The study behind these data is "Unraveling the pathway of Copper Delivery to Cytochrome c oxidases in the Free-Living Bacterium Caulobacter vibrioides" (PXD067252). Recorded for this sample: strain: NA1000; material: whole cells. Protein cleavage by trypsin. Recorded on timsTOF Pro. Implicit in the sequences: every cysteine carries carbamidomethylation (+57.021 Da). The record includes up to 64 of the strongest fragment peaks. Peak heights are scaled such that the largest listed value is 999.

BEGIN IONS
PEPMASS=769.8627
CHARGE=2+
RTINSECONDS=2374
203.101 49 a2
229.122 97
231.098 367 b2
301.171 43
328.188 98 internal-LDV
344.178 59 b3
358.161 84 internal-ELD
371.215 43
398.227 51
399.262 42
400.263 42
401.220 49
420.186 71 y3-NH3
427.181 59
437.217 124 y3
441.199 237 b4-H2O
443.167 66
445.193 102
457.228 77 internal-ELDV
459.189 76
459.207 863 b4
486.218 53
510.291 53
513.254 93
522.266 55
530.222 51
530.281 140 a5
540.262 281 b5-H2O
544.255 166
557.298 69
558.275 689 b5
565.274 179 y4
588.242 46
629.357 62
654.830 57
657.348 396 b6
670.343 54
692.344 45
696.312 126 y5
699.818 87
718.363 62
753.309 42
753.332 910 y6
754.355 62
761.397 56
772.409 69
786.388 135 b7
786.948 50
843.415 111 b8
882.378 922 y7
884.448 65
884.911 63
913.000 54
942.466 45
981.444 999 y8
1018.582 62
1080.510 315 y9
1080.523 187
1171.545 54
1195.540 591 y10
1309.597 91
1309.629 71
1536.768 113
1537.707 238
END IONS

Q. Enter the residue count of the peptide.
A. 13 residues long.

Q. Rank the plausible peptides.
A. TELDVVEGMQFDR
Conf.: secure, 99%

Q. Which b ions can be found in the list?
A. b2, b3, b4, b5, b6, b7 and b8.